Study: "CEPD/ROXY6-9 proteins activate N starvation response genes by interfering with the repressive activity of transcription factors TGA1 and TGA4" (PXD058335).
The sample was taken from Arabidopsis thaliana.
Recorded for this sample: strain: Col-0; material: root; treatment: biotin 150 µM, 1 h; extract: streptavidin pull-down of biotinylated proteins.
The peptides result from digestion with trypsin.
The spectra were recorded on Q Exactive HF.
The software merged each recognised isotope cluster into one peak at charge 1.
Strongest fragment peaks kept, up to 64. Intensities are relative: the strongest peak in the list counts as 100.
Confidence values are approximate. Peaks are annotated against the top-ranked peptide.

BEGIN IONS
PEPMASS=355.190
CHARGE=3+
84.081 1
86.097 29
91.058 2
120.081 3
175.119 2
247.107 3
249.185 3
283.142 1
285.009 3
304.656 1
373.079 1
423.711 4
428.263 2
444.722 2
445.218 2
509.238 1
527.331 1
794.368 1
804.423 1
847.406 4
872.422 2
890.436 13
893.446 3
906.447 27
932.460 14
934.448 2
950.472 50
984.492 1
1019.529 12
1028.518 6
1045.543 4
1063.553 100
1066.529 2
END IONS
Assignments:
immonium L/I: 86.097
y1: 175.119
b7²⁺: 445.218
y6: 794.368
b7-NH3: 872.422
y7-H2O: 932.460
y7: 950.472
p: 1063.553
Candidates:
1. IRTEM[Oxidation]ELR [85%]
Molecular formula: C43H78N14O15S
Calculated monoisotopic mass: 1062.5492 Da
Matched intensity: 66%
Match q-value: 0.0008
Organism: Arabidopsis thaliana
Precursor neutral mass: 1062.548 Da